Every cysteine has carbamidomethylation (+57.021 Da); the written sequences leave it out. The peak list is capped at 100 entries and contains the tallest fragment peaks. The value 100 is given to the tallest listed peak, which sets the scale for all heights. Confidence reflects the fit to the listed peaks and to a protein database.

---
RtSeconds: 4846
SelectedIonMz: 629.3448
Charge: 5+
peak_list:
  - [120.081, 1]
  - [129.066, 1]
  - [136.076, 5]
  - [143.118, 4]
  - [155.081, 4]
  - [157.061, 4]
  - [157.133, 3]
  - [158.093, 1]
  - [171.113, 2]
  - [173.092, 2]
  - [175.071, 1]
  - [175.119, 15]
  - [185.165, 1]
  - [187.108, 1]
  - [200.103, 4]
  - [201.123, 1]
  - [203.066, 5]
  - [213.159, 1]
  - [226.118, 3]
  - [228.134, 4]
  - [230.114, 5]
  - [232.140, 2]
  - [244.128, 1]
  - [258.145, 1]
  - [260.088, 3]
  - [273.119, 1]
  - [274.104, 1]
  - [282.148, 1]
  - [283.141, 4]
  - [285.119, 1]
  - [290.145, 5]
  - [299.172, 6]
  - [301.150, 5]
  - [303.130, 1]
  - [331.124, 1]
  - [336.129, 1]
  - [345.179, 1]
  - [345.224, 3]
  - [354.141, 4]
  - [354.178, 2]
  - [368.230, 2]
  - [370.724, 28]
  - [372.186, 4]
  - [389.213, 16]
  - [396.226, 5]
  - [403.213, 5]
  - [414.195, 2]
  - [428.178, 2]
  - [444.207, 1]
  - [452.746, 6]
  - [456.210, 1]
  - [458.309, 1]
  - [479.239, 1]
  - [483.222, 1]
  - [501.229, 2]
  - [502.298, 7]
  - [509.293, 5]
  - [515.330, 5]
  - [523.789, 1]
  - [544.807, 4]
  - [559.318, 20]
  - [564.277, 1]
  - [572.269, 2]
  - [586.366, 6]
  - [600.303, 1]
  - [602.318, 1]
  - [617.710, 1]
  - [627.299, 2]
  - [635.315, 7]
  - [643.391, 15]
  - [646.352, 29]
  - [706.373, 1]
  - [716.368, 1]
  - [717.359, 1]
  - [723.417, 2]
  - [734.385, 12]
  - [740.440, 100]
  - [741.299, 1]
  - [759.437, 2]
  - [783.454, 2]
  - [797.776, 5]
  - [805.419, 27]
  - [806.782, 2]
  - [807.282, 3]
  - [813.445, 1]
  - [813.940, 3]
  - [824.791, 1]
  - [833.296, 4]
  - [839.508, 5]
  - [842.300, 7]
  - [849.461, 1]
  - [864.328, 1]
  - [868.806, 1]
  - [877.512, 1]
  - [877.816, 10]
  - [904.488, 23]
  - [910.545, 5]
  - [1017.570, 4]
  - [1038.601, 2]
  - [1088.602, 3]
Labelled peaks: int GA at 129.066 | int AV-CO at 143.118 | int PG at 155.081 | y1-NH3 at 158.093 | int AV at 171.113 | int AT at 173.092 | int SD-CO at 175.071 | y1 at 175.119 | int VL-CO at 185.165 | int QA at 200.103 | int SD at 203.066 | int VL at 213.159 | int PGA at 226.118 | int VQ at 228.134 | int TQ at 230.114 | y2 at 232.140 | int AAT at 244.128 | int ASD at 274.104 | int PGAG at 283.141 | int VQA at 299.172 | int ATQ at 301.150 | b3-H2O at 336.129 | int ATTA at 345.179 | y3 at 345.224 | b3 at 354.141 | y8++ at 370.724 | int AATQ at 372.186 | int QAVP at 396.226 | b8++ at 403.213 | int DVQA at 414.195 | b9++ at 452.746 | y4 at 458.309 | b10++ at 509.293 | y5 at 515.330 | b11++ at 544.807 | b5 at 564.277 | y6 at 586.366 | b6 at 635.315 | y7 at 643.391 | b7-H2O at 716.368 | y8-NH3 at 723.417 | b7 at 734.385 | y8 at 740.440 | b8 at 805.419 | y9 at 839.508 | b9 at 904.488 | y10 at 910.545 | b10 at 1017.570 | y11 at 1038.601 | b11 at 1088.602
Best hit: SEHPLAVAVLAATQATTAASDVQAVPGAGLIGR
Estimated probability: 99%
PTMs: none | Molecular formula: C136H228N40O45 | Monoisotopic mass: 3141.6782 Da | Matched intensity: 68% | Bonds covered: 19 of 32 | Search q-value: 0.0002

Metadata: Organism(s): Mycobacterium tuberculosis TBR27. Sample details: material: inner membrane domain fraction; medium: Middlebrook 7H9 with OADC. Digest: trypsin. For these measurements the instrument was Q Exactive.